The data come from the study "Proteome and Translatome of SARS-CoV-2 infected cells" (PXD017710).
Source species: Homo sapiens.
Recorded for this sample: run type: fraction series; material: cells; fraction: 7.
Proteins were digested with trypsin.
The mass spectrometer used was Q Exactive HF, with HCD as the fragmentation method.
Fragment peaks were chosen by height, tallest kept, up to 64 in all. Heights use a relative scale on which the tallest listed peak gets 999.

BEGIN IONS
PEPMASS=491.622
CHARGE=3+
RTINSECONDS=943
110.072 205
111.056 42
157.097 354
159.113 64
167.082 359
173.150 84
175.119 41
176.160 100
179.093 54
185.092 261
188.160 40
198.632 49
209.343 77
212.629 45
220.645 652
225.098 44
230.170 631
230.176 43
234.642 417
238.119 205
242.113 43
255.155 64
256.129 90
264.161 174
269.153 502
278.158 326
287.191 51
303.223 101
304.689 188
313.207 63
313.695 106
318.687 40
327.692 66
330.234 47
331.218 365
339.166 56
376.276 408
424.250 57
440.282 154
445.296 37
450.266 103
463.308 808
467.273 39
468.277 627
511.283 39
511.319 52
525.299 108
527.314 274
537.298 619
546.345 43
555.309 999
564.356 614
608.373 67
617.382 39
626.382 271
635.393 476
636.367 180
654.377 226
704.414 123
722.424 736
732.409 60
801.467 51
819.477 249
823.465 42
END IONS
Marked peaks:
m/z 376.276: y1
m/z 463.308: y2
m/z 564.356: y3
m/z 635.393: y4
m/z 722.424: y5
m/z 819.477: y6
m/z 331.218: b1
m/z 468.277: b2
m/z 234.642: b2²⁺
m/z 555.309: b3
m/z 278.158: b3²⁺
m/z 654.377: b4
m/z 327.692: b4²⁺
m/z 445.296: y2-H2O
m/z 546.345: y3-H2O
m/z 617.382: y4-H2O
m/z 704.414: y5-H2O
m/z 801.467: y6-H2O
m/z 450.266: b2-H2O
m/z 537.298: b3-H2O
m/z 269.153: b3-H2O²⁺
m/z 636.367: b4-H2O
m/z 318.687: b4-H2O²⁺
m/z 303.223: a1
m/z 440.282: a2
m/z 527.314: a3
m/z 626.382: a4
m/z 157.097: internal PS-CO
m/z 167.082: internal PS-H2O
m/z 185.092: internal PS
m/z 225.098: internal HS
m/z 238.119: internal PSA-H2O
m/z 256.129: internal PSA
m/z 110.072: imm(H)
m/z 230.170: cleaved tag
Likeliest peptide: (+229.16)-THSVPSATSK(+229.16) - confident, 99%
Chemical formula: C58[13C]8H111N15[15N]2O20; Theoretical neutral mass: 1471.8400 Da; Protein match: Aftiphilin (AFTPH, Q6ULP2); Organism: Homo sapiens; Measured neutral mass: 1471.844 Da